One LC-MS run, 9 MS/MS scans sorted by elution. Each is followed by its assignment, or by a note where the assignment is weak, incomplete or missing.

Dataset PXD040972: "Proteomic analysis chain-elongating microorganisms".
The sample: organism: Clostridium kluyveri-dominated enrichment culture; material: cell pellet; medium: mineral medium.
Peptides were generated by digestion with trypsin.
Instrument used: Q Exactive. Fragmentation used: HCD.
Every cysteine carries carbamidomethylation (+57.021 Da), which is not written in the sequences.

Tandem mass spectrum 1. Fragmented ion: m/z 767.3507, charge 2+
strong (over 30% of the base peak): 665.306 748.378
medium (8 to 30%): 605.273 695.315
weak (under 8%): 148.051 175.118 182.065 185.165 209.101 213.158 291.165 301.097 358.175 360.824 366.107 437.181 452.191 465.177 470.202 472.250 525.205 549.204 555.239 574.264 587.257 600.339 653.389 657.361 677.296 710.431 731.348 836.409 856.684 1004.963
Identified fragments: no assignments
Plausible peptides: unidentified
Observed mass: 1532.687 Da

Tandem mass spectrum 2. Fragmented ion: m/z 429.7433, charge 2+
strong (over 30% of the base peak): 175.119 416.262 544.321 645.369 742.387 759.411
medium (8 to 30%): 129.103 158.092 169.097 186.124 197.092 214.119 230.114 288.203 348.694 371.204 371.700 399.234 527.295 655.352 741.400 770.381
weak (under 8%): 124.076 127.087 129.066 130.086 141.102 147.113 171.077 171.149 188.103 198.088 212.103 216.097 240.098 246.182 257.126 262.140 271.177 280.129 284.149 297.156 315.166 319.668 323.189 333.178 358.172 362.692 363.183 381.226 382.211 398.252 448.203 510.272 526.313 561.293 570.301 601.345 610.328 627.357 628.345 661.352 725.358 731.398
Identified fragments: y1-NH3 = 158.092, y1 = 175.119, a2 = 186.124, int(NT-CO) = 188.103, b2-NH3 = 197.092, int(NT-H2O) = 198.088, int(TQ-H2O) = 212.103, b2 = 214.119, int(NT) = 216.097, int(TQ) = 230.114, int(QQ) = 257.126, y2-NH3 = 271.177, y2 = 288.203, b3-H2O = 297.156, b3 = 315.166, y5++ = 323.189, int(TQQ) = 358.172, y6-H2O++ = 371.204, y6-NH3++ = 371.700, y3-H2O = 398.252, y3-NH3 = 399.234, y3 = 416.262, y4-H2O = 526.313, y4-NH3 = 527.295, y4 = 544.321, y5-H2O = 627.357, y5-NH3 = 628.345, y5 = 645.369, y6-H2O = 741.400, y6-NH3 = 742.387, y6 = 759.411
Plausible peptides:
- VNTQQLR - very high
Bonds covered: 6 of 6
Observed mass: 857.472 Da

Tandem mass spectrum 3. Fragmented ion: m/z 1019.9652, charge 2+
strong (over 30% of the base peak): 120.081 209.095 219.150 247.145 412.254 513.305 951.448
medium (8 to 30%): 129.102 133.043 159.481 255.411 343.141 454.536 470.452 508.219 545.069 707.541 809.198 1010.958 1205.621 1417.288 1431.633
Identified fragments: no assignments
Plausible peptides: unknown
Observed mass: 2037.916 Da

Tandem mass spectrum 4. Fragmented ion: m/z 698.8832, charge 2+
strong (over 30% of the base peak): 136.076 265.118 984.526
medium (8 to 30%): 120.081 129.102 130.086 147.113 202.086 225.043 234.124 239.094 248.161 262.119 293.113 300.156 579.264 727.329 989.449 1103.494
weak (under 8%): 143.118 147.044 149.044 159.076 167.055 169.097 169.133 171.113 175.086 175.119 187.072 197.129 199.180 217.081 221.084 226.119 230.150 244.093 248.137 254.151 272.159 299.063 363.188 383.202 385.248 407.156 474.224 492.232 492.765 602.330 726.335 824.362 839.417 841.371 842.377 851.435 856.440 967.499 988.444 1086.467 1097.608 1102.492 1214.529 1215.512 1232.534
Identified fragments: immonium F = 120.081, y1-H2O = 129.102, y1-NH3 = 130.086, y1 = 147.113, a2 = 159.076, b2 = 187.072, a3 = 272.159, b3 = 300.156, int(PER) = 383.202, y8++ = 492.765, y5 = 602.330, y8-NH3 = 967.499, y8 = 984.526, y9 = 1097.608
Plausible peptides:
- ADLIPERPPFNK - moderate
Observed mass: 1395.752 Da

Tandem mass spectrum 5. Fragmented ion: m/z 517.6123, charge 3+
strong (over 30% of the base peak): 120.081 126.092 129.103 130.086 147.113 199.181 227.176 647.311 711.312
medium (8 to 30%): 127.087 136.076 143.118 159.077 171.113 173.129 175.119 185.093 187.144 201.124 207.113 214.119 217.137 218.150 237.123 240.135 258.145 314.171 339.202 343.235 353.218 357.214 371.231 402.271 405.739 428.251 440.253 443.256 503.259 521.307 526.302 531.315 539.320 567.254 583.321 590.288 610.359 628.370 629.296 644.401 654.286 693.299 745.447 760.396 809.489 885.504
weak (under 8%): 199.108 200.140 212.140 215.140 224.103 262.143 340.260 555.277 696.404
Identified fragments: immonium K(ac)-NH3 = 126.092, immonium K(ac) = 143.118, a2 = 173.129, y1 = 175.119, b2 = 201.124, a3 = 343.235, b3-H2O = 353.218, b3 = 371.231, b4-H2O = 440.253, y5-CH4SO = 503.259, b11++ = 521.307, b5-H2O = 539.320, y5 = 567.254, y6-CH4SO = 590.288, b6-H2O = 610.359, b6 = 628.370, y7-CH4SO = 647.311, y6 = 654.286, y7-H2O = 693.299, y7 = 711.312, y8-CH4SO = 760.396
Plausible peptides:
- SIK[Acetyl]SVAVLGSGTM[Oxidation]SR - low
- [Acetyl]-SIKSVAVLGSGTM[Oxidation]SR - low
The doubt is over which residue is modified.
Observed mass: 1549.815 Da

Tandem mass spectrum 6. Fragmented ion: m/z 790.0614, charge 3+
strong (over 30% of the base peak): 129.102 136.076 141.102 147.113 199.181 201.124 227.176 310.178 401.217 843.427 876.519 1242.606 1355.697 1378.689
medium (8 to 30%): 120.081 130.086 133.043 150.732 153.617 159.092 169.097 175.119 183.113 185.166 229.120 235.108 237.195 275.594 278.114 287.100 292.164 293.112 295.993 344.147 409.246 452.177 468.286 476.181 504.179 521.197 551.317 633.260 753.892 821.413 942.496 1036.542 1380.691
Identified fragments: y1-H2O = 129.102, y1-NH3 = 130.086, immonium C(cam) = 133.043, immonium Y = 136.076, y1 = 147.113, a2 = 201.124, b2 = 229.120, int(DGN) = 287.100, y2-H2O = 292.164, y2 = 310.178, b3 = 344.147, y3 = 409.246, int(PGSIL) = 468.286, y13++ = 753.892, y8 = 876.519, y9 = 1036.542, y12 = 1378.689
Plausible peptides:
- IDDGNYAIKPMNCPGSILVYK - high
Bonds covered: 9 of 20
Observed mass: 2367.162 Da

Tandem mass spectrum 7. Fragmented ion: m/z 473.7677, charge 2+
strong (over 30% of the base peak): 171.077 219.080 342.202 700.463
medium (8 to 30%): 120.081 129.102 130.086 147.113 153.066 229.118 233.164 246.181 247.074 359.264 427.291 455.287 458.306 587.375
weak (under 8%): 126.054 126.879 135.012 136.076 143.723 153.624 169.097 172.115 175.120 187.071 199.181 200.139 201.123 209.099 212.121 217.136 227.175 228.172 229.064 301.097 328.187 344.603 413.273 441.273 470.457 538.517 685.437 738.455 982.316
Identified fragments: y1-H2O = 129.102, y1-NH3 = 130.086, y1 = 147.113, a2 = 219.080, y2-H2O = 228.172, b2-H2O = 229.064, y2 = 246.181, b2 = 247.074, int(DLV) = 328.187, int(LLD) = 342.202, y3 = 359.264, int(LDLV) = 441.273, int(LLDL) = 455.287, y5 = 587.375, y6 = 700.463
Plausible peptides:
- DMLLDLVK - high
Bonds covered: 5 of 7
Observed mass: 945.521 Da

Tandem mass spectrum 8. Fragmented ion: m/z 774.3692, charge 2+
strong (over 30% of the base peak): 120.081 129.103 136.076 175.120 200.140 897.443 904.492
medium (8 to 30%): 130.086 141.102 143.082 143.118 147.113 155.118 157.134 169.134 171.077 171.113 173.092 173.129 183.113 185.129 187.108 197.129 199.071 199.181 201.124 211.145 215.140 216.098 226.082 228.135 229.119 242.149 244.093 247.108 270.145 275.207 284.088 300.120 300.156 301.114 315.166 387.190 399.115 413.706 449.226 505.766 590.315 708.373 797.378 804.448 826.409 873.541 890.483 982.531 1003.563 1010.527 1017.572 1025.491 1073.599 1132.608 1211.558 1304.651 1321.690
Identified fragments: immonium F = 120.081, y1 = 175.120, a2 = 216.098, b2-H2O = 226.082, b2 = 244.093, b3-NH3 = 284.088, b3 = 301.114, b4-NH3 = 399.115, y6 = 708.373, y8 = 904.492, y9 = 1017.572, y10 = 1132.608, y12 = 1304.651
Plausible peptides:
- NEGDDLPVSAFLDR - high
Bonds covered: 7 of 13
Observed mass: 1546.724 Da

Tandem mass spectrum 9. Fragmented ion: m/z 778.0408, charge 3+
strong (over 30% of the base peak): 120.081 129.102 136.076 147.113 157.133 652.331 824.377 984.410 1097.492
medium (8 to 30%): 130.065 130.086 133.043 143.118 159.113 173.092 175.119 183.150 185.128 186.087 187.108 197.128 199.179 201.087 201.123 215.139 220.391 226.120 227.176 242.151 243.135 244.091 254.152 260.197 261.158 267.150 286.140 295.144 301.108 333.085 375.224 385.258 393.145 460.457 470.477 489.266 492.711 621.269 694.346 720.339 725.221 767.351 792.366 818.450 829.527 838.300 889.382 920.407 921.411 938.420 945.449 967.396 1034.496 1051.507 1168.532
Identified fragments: immonium F = 120.081, y1-H2O = 129.102, y1-NH3 = 130.086, immonium C(cam) = 133.043, immonium Y = 136.076, y1 = 147.113, int(IA-CO) = 157.133, int(AE-CO) = 173.092, int(IA) = 185.128, int(II-CO) = 199.179, int(AE) = 201.087, int(TV) = 201.123, int(EI-CO) = 215.139, int(II) = 227.176, int(EI) = 243.135, int(EN) = 244.091, y2 = 260.197, a2 = 267.150, b2 = 295.144, int(CGD) = 333.085, y3 = 375.224, y4 = 489.266, y8++ = 492.711, b5-H2O = 621.269, y5 = 652.331, b6-H2O = 720.339, y6 = 767.351, y7 = 824.377, b8-H2O = 920.407, b8 = 938.420, y8 = 984.410, b9 = 1051.507, y9 = 1097.492, y10 = 1168.532
Plausible peptides:
- FFENTVAEIIALCGDYNDLK - very high
Bonds covered: 13 of 19
Observed mass: 2331.101 Da